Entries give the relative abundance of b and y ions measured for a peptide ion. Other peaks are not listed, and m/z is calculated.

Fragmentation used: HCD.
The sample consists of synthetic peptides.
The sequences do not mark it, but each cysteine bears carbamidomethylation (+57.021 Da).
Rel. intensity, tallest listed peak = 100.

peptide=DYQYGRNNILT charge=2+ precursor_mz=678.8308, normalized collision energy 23
120.066 5 y1
233.150 43 y2
279.098 9 b2
346.234 1 y3
407.156 17 b3
506.218 47 b8²⁺
539.786 11 y9²⁺
562.760 100 b9²⁺
570.219 5 b4
619.302 36 b10²⁺
621.317 1 y10²⁺
627.241 1 b5
730.421 1 y6
783.342 3 b6
787.442 16 y7
897.385 3 b7
950.505 21 y8
1011.428 31 b8
1078.564 5 y9
1124.512 72 b9
1237.596 4 b10

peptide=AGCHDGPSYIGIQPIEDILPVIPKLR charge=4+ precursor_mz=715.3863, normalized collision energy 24
175.119 1 y1
257.179 1 y4²⁺
391.648 1 b8²⁺
411.782 4 y7²⁺
468.324 2 y8²⁺
469.297 1 y12³⁺
473.180 8 b9²⁺
501.648 18 y13³⁺
513.351 5 y4
524.866 1 y9²⁺
529.722 6 b10²⁺
541.182 1 b5
544.335 7 y14³⁺
558.232 19 b11²⁺
582.029 1 y15³⁺
582.379 4 y10²⁺
598.204 1 b6
601.036 1 y16³⁺
614.774 13 b12²⁺
626.435 1 y5
638.731 3 y17³⁺
646.900 5 y11²⁺
678.804 21 b13²⁺
693.086 1 y18³⁺
703.443 3 y12²⁺
727.330 1 b14²⁺
751.969 100 y13²⁺
782.289 1 b8
783.872 1 b15²⁺
815.998 18 y14²⁺
822.556 13 y7
872.540 3 y15²⁺
901.051 16 y16²⁺
905.907 1 b17²⁺
935.640 2 y8
945.352 10 b9
957.593 1 y17²⁺
962.449 1 b18²⁺
1058.436 7 b10
1115.458 9 b11
1163.751 1 y10
1228.542 5 b12
1356.600 3 b13

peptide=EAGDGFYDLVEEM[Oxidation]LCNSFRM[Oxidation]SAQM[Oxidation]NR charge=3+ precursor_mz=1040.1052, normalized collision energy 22
175.119 3 y1
201.087 11 b2
258.108 5 b3
373.135 17 b4
430.157 8 b5
436.197 3 y3
577.225 31 b6
586.769 4 y9²⁺
630.285 6 y10²⁺
635.293 3 y5
687.306 13 y11²⁺
740.289 12 b7
767.321 14 y12²⁺
823.863 14 y13²⁺
855.316 10 b8
897.381 21 y14²⁺
961.902 24 y15²⁺
968.400 15 b9
1026.424 100 y16²⁺
1067.468 15 b10
1075.958 60 y17²⁺
1132.500 26 y18²⁺
1190.013 48 y19²⁺
1271.545 56 y20²⁺
1345.079 11 y21²⁺
1373.590 14 y22²⁺
1373.605 14 y11
1431.104 5 y23²⁺

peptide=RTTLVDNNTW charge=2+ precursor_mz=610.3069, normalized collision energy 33
205.097 74 y1
258.156 5 b2
306.145 40 y2
359.204 10 b3
457.738 17 b8²⁺
472.288 58 b4
508.262 12 b9²⁺
571.356 100 b5
686.383 92 b6
800.426 74 b7
914.469 97 b8
1015.517 58 b9

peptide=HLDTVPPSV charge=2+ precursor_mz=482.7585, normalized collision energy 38
118.086 40 y1
205.118 50 y2
251.150 100 b2
302.171 82 y3
366.177 36 b3
399.224 97 y4
467.225 65 b4
566.293 94 b5

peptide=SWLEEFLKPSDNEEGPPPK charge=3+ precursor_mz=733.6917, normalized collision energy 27
147.113 3 y1
171.113 2 y3²⁺
244.166 3 y2
274.119 100 b2
341.218 7 y3
387.203 14 b3
438.271 9 y4
495.293 12 y5
516.245 7 b4
583.770 19 y11²⁺
624.335 6 y6
645.288 2 b5
647.817 22 y12²⁺
704.359 7 y13²⁺
753.378 3 y7
777.894 15 y14²⁺
792.356 4 b6
842.415 26 y15²⁺
867.421 9 y8
905.440 3 b7
906.936 50 y16²⁺
963.478 73 y17²⁺
982.448 4 y9
1069.480 3 y10
1166.532 71 y11
1294.627 8 y12

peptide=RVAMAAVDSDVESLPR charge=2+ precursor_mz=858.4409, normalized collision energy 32
175.119 16 y1
256.177 3 b2
272.172 30 y2
327.214 2 b3
385.256 5 y3
407.716 3 b8²⁺
458.254 6 b4
472.288 56 y4
508.745 8 b10²⁺
509.246 2 y9²⁺
529.292 6 b5
558.279 6 b11²⁺
558.780 2 y10²⁺
600.329 9 b6
601.330 5 y5
666.317 4 b13²⁺
699.397 14 b7
700.399 100 y6
814.424 92 b8
815.426 24 y7
901.456 2 b9
902.458 79 y8
1016.483 88 b10
1017.485 41 y9
1115.551 7 b11
1116.553 10 y10
1187.590 11 y11
1244.594 28 b12
1258.627 9 y12
1331.626 13 b13
1389.668 7 y13
1444.710 19 b14
1460.705 11 y14
1541.763 4 b15
1559.773 15 y15

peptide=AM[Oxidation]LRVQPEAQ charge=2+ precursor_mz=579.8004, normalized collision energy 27
147.076 38 y1
218.114 36 y2
219.080 3 b2
332.164 1 b3
347.156 1 y3
358.200 7 b6²⁺
406.726 5 b7²⁺
444.209 52 y4
471.247 19 b8²⁺
488.265 3 b4
506.766 23 b9²⁺
572.267 1 y5
587.333 5 b5
715.392 100 b6
812.445 1 b7
827.437 2 y7
940.521 4 y8
941.487 48 b8
1012.524 49 b9

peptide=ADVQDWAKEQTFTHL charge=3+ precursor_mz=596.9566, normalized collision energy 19
132.102 1 y1
187.071 18 b2
269.161 4 y2
286.140 20 b3
309.666 2 y5²⁺
370.208 4 y3
373.695 2 y6²⁺
414.198 9 b4
438.217 2 y7²⁺
457.722 2 b8²⁺
502.264 21 y8²⁺
517.277 9 y4
522.243 5 b9²⁺
537.783 21 y9²⁺
586.273 9 b10²⁺
618.325 17 y5
630.822 32 y10²⁺
636.796 4 b11²⁺
688.336 100 y11²⁺
746.383 5 y6
752.365 96 y12²⁺
786.342 6 b7
801.899 51 y13²⁺
829.384 2 b14²⁺
859.413 21 y14²⁺
875.426 4 y7
914.437 1 b8
1043.479 2 b9
1171.538 1 b10

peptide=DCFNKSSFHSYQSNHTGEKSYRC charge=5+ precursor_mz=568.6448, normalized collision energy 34
179.048 100 y1
276.065 29 b2
293.126 4 y4²⁺
335.150 13 y2
357.174 5 y5²⁺
379.842 4 y9³⁺
450.206 7 y7²⁺
498.213 20 y3
500.729 17 y8²⁺
569.259 52 y9²⁺
585.245 40 y4
605.751 5 b10²⁺
618.604 4 y15³⁺
626.280 10 y10²⁺
669.796 11 y11²⁺
713.340 9 y5
725.648 7 y18³⁺
733.826 6 y12²⁺
752.324 5 b19³⁺
768.347 5 y19³⁺
858.873 7 y14²⁺
899.404 16 y7
986.404 6 b8
1000.452 8 y8

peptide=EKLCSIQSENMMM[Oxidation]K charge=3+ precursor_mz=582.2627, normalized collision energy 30
147.113 20 y1
258.145 9 b2
294.148 14 y2
371.229 9 b3
425.189 27 y3
430.221 4 b7²⁺
507.706 4 y8²⁺
531.260 9 b4
556.229 23 y4
618.292 28 b5
670.272 62 y5
731.376 27 b6
799.315 21 y6
859.434 5 b7
886.347 100 y7
1014.405 24 y8

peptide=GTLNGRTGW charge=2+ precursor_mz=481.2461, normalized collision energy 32
159.076 11 b2
205.097 11 y1
262.119 3 y2
363.166 2 y3
379.201 1 b8²⁺
402.212 4 y7²⁺
519.267 2 y4
576.289 41 y5
599.326 3 b6
690.332 100 y6
700.374 1 b7
757.395 5 b8
803.416 36 y7

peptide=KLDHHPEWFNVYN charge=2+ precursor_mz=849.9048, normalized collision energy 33
133.061 20 y1
296.124 17 y2
357.213 19 b3
429.217 23 b7²⁺
494.272 35 b4
522.257 33 b8²⁺
595.791 39 b9²⁺
631.331 100 b5
652.812 44 b10²⁺
702.346 9 b11²⁺
857.426 33 b7

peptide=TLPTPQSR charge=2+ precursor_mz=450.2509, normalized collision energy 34
175.119 17 y1
215.139 12 b2
244.135 19 y4²⁺
262.151 3 y2
294.659 3 y5²⁺
343.185 29 y6²⁺
390.210 3 y3
487.262 84 y4
588.310 14 y5
685.363 100 y6